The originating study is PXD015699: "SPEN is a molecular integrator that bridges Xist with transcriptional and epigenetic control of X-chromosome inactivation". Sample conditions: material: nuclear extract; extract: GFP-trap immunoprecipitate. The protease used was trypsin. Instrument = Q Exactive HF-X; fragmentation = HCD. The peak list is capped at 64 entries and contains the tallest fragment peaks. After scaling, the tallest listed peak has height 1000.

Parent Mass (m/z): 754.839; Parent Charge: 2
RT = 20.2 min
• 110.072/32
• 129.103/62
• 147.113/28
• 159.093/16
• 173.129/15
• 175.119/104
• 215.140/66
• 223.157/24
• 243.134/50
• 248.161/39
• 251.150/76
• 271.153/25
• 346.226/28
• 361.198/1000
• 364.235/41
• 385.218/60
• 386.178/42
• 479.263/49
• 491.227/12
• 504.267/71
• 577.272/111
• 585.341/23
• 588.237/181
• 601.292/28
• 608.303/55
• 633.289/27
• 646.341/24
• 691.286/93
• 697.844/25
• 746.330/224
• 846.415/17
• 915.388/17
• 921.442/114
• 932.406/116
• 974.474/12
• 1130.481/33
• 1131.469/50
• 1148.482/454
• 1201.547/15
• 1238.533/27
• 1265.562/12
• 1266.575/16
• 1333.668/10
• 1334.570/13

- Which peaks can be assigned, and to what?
  175.119: y1, 361.198: y2, 577.272: y4, 921.442: y7, 1238.533: y10, 271.153: b2, 386.178: b3, 588.237: b5, 932.406: b8, 1148.482: b10, 1334.570: b11, 915.388: b8-NH3, 1130.481: b10-H2O, 746.330: precursor-NH3++, 159.093: imm. W

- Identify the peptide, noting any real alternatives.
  {"NRDSDKTDTDWR": 0.99}

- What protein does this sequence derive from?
  Eukaryotic translation initiation factor 4B (Eif4b, Q8BGD9), residues 189 to 200.

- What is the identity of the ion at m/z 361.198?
  m/z 361.198: y2, the last 2 residues (WR), charge 1+.

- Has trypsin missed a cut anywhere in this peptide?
  2 skipped, after R2 and K6.

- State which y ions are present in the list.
  y1, y2, y4, y7 and y10.